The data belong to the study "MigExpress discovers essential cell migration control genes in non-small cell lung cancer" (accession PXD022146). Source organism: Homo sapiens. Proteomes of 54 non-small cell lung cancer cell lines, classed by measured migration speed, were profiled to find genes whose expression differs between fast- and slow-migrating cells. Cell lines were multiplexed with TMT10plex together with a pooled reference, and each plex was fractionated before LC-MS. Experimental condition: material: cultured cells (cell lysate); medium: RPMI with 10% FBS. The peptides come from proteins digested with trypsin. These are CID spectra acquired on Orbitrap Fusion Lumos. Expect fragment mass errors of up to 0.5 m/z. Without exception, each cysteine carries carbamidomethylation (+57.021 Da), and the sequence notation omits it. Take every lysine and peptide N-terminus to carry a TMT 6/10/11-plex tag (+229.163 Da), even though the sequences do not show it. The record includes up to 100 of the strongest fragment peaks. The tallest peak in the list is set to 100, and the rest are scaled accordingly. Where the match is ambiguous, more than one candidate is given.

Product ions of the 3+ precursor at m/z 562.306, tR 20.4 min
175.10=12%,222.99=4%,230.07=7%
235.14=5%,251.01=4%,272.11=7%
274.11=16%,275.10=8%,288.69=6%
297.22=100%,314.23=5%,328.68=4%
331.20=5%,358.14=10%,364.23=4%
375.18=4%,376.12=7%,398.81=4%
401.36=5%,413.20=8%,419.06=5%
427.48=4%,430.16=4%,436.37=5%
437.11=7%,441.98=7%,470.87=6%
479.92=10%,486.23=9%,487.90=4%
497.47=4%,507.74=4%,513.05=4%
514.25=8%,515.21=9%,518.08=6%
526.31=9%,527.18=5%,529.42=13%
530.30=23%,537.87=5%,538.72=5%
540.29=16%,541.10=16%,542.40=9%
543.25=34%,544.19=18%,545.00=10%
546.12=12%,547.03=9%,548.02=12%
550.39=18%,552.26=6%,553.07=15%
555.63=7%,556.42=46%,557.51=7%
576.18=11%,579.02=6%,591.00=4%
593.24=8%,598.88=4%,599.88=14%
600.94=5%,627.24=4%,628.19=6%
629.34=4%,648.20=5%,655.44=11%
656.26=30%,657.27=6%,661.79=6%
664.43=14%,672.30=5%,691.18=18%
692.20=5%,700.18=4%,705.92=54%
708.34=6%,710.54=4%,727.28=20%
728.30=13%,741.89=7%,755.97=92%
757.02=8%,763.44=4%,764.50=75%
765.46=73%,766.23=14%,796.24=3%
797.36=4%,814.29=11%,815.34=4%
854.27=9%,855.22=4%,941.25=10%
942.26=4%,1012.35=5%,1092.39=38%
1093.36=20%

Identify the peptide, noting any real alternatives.
- QQGLASYDYVRR (confident, 99%)

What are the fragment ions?
* 297.22 = y_4 2+
* 755.97 = b_11 2+
* 556.42 = p-H2O 3+
* 1092.39 = b_8
* 543.25 = b_3
* 656.26 = b_4
* 1093.36 = b_8 iso1
* 727.28 = b_5
* 691.18 = y_5-NH3
* 664.43 = y_11 2+
* 175.10 = y_1
* 814.29 = b_6
* 576.18 = y_4-NH3
* 655.44 = y_11-H2O 2+
* 358.14 = b_1
* 479.92 = y_7 2+
* 486.23 = b_2
* 515.21 = y_8 2+ or a_3
* 854.27 = y_6-NH3
* 593.24 = y_4
* 657.27 = b_4 iso1
* 708.34 = y_5
* 692.20 = y_5-NH3 iso1
* 331.20 = y_2
* 815.34 = b_6 iso1
* 430.16 = y_3
* 855.22 = y_6-NH3 iso1